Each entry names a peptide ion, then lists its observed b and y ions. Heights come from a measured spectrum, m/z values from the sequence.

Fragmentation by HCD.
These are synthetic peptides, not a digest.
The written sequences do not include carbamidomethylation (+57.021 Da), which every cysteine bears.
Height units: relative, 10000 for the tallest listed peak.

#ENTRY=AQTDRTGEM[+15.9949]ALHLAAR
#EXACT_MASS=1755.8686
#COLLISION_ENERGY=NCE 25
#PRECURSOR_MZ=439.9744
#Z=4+
m/z;相対強度;帰属
751.457;23;y7
728.870;9;y13++
680.420;37;y6
664.307;8;b12++
593.306;44;y11++
572.279;12;b5
567.336;381;y5
562.618;912;y15+++
542.782;92;y10++
539.235;13;b10++
519.932;10000;y14+++
514.271;328;y9++
503.717;42;b9++
486.249;703;y13+++
449.750;216;y8++
447.907;270;y12+++
443.207;18;b12+++
430.277;409;y4
395.873;16;y11+++
376.232;72;y7++
362.190;12;y10+++
343.183;15;y9+++
340.714;67;y6++
317.193;249;y3
301.151;59;b3
300.169;16;y8+++
286.643;12;b5++
284.172;344;y5++
246.156;39;y2
215.642;26;y4++
200.103;1257;b2
175.119;56;y1
//

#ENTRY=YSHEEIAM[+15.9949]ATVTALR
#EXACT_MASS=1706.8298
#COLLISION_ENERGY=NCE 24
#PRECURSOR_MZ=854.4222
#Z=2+
m/z;相対強度;帰属
1533.725;688;b14
1320.683;2350;y12
1248.557;742;b11
1191.640;2537;y11
1149.488;329;b10
1062.598;1989;y10
1048.440;662;b9
977.403;798;b8
949.514;4998;y9
878.476;1721;y8
830.368;2217;b7
772.891;1697;y14++
759.331;3743;b6
731.441;1349;y7
729.375;10000;y13++
660.404;1221;y6
646.247;2678;b5
559.356;776;y5
517.204;2258;b4
460.288;1782;y4
388.162;2222;b3
288.203;365;y2
175.119;1284;y1
//

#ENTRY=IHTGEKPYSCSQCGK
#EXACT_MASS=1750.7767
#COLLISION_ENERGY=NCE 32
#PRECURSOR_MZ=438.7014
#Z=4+
m/z;相対強度;帰属
579.255;2228;y5
538.262;1247;b5
507.256;1730;b9++
492.223;1515;y4
463.740;1260;b8++
364.165;8228;y3
352.198;1715;b3
251.150;10000;b2
204.134;4934;y2
147.113;3066;y1
//

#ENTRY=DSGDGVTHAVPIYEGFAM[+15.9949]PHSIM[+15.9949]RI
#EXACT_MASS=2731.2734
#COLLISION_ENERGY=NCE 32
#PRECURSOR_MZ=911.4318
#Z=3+
m/z;相対強度;帰属
1149.553;3291;b12
1087.539;1138;y9
1016.502;1541;y8
939.417;10000;b10
897.439;2839;y15++
869.466;8018;y7
840.348;4175;b9
772.413;793;y6
769.311;1523;b8
749.844;1862;b15++
646.318;889;y11++
635.354;1857;y5
617.807;883;y10++
544.273;1019;y9++
518.738;1296;b11++
435.238;3679;y3
435.237;3679;y7++
432.136;1069;b5
386.710;1176;y6++
203.066;856;b2
//

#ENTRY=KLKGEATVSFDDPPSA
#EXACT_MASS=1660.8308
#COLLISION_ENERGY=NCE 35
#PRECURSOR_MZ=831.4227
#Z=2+
m/z;相対強度;帰属
1388.706;106;b13
1291.653;1152;b12
1176.626;349;b11
1061.599;118;b10
914.531;373;b9
827.499;1194;b8
728.430;533;b7
646.330;212;b12++
627.382;435;b6
588.817;222;b11++
556.345;252;b5
486.219;170;y5
457.769;120;b9++
371.193;10000;y4
370.281;220;b3
274.140;4536;y3
242.186;300;b2
177.087;487;y2
//

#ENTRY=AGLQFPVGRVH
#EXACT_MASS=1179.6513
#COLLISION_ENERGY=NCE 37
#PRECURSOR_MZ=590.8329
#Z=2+
m/z;相対強度;帰属
1052.600;34;y9
1025.589;35;b10
939.516;718;y8
926.521;260;b9
811.457;3560;y7
664.389;10000;y6
614.330;27;b6
567.336;695;y5
517.277;147;b5
468.268;864;y4
411.246;181;y3
406.232;144;y7++
370.208;624;b4
332.698;716;y6++
255.145;243;y2
242.150;2212;b3
156.077;939;y1
129.066;139;b2
//

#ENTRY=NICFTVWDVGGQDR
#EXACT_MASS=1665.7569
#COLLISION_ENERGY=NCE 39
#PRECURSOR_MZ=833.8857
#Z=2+
m/z;相対強度;帰属
1279.607;1672;y11
1132.538;1785;y10
1031.490;1761;y9
932.422;5083;y8
746.343;2499;y7
631.316;8501;y6
532.247;2747;y5
418.204;1230;y3
388.165;1948;b3
290.146;864;y2
228.134;3289;b2
175.119;10000;y1
//

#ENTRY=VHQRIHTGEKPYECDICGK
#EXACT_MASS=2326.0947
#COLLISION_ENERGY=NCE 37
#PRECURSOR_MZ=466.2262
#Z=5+
m/z;相対強度;帰属
593.826;1456;b10++
529.778;1874;b9++
521.294;1672;b4
477.249;1591;y4
386.222;1676;b6++
364.165;10000;y3
237.135;3914;b2
204.134;6797;y2
147.113;5942;y1
//

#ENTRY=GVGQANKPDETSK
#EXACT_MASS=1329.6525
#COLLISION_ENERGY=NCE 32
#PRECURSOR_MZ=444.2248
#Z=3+
m/z;相対強度;帰属
989.490;3086;y9
918.453;749;y8
804.410;1617;y7
676.315;10000;y6
587.789;6108;y11++
495.249;2881;y9++
464.235;2183;y4
459.730;506;y8++
338.661;1320;y6++
335.193;1971;y3
234.145;1476;y2
157.097;3879;b2
147.113;2229;y1
//

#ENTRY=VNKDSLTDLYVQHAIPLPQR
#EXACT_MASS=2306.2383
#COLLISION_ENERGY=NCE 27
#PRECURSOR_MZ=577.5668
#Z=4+
m/z;相対強度;帰属
986.515;703;b9
954.515;8408;b17++
931.547;500;y8
873.431;2449;b8
849.446;2000;b15++
825.952;1694;y14++
794.488;953;y7
792.904;3274;b14++
775.428;3667;y13++
758.404;759;b7
757.386;478;b13++
736.731;1831;y19+++
723.451;779;y6
717.914;2441;y12++
661.372;6460;y11++
657.357;981;b6
610.367;10000;y5
579.841;2273;y10++
530.307;706;y9++
513.314;384;y4
505.260;603;b13+++
493.761;862;b9++
466.277;433;y8++
437.219;1816;b8++
400.230;4600;y3
379.706;487;b7++
329.182;329;b6++
305.687;2023;y5++
200.619;567;y3++
//

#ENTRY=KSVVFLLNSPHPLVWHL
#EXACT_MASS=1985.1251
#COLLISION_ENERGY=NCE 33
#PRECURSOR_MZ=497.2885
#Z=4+
m/z;相対強度;帰属
1085.589;284;y9
998.557;957;y8
901.504;540;y7
859.493;355;b15++
787.508;260;b7
766.453;617;b14++
764.445;6182;y6
713.404;969;y12++
674.424;7354;b6
667.393;292;y5
656.862;3745;y11++
600.320;6338;y10++
561.340;10000;b5
554.309;1029;y4
543.321;2179;b10++
499.782;3564;y8++
455.240;2466;y3
451.256;2944;y7++
414.271;4575;b4
382.726;848;y6++
315.203;1200;b3
269.161;6123;y2
216.134;1025;b2
132.102;2693;y1
//

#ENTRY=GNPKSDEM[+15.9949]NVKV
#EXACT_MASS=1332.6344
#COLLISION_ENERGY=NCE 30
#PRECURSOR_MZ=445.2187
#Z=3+
m/z;相対強度;帰属
1065.525;433;y9
937.430;3235;y8
850.398;401;y7
735.371;526;y6
728.321;606;b7
606.328;652;y5
581.792;10000;y10++
533.266;1720;y9++
459.293;1304;y4
345.250;644;y3
246.181;3464;y2
172.072;5376;b2
118.086;1990;y1
//

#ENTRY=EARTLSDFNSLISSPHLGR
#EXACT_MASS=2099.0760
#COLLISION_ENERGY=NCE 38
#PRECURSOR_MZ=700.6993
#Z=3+
m/z;相対強度;帰属
1234.606;844;b11
1121.522;1791;b10
1066.600;838;y10
1034.490;1536;b9
979.568;1144;y9
920.447;3191;b8
866.484;6416;y8
773.379;8135;b7
753.400;10000;y7
666.368;2411;y6
658.352;840;b6
579.336;4021;y5
571.320;824;b5
561.265;1058;b10++
517.749;207;b9++
482.283;851;y4
460.727;141;b8++
458.236;205;b4
433.746;203;y8++
357.188;219;b3
345.224;1211;y3
333.688;256;y6++
290.172;1144;y5++
241.645;876;y4++
232.140;1058;y2
175.119;2705;y1
//